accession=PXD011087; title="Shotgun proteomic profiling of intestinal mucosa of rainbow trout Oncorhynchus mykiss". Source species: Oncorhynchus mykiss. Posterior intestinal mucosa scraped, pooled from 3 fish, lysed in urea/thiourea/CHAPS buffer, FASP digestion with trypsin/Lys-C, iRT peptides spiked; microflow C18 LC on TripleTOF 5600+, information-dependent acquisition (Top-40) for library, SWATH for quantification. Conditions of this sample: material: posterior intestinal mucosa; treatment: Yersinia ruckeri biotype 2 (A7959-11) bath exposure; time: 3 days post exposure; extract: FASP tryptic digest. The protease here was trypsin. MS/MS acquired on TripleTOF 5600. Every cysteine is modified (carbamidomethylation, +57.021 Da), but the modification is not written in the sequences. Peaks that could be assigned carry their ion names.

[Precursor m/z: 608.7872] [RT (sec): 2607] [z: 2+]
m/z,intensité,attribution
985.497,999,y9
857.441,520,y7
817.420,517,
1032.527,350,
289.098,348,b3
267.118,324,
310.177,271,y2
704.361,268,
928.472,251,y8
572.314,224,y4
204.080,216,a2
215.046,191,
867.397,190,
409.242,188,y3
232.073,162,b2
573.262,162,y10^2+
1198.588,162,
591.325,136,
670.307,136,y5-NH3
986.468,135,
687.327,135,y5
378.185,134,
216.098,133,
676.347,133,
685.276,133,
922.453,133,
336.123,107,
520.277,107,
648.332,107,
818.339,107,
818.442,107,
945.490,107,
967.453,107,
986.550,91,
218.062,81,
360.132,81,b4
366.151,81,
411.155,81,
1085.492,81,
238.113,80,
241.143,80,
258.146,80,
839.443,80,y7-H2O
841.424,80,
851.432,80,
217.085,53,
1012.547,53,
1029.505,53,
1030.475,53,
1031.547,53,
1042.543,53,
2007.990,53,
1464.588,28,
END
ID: ACGAGLDYVYK [99%]
Chemical formula: C54H81N13O17S
Mass error: +0.4 ppm
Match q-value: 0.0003
Neutral mass: 1215.560 Da
Order not shown by the fragments: G5-L6, Y10-K11